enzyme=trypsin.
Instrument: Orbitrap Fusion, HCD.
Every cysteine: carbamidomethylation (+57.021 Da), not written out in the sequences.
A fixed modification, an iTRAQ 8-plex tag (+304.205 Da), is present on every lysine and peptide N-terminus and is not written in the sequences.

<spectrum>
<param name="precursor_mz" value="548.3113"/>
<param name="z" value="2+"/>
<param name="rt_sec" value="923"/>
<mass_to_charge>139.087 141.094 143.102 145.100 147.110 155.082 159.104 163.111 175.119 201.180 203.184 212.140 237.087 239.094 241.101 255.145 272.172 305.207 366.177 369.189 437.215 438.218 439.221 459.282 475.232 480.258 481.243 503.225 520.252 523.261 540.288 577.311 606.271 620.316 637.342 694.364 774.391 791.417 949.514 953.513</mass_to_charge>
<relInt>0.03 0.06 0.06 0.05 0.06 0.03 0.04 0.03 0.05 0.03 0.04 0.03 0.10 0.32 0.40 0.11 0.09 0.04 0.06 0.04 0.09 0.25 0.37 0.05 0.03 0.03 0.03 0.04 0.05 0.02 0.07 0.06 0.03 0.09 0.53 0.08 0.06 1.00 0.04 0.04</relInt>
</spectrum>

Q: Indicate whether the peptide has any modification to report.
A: No.

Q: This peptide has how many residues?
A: The peptide is 8 residues long.

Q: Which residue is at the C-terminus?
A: It is arginine (R).

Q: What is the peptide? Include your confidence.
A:
- PGPPGNPR	99%

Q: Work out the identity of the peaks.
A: {"y1": 175.119, "y2-NH3": 255.145, "y2": 272.172, "int(PPGN)": 366.177, "y3-NH3": 369.189, "b2": 459.282, "y5-NH3": 523.261, "y5": 540.288, "y6-NH3": 620.316, "y6": 637.342, "y7": 694.364}

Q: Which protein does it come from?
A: Titin (A0A480SN35), residues 16531 to 16538 (other genes whose proteins hold it: 19).

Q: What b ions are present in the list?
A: b2.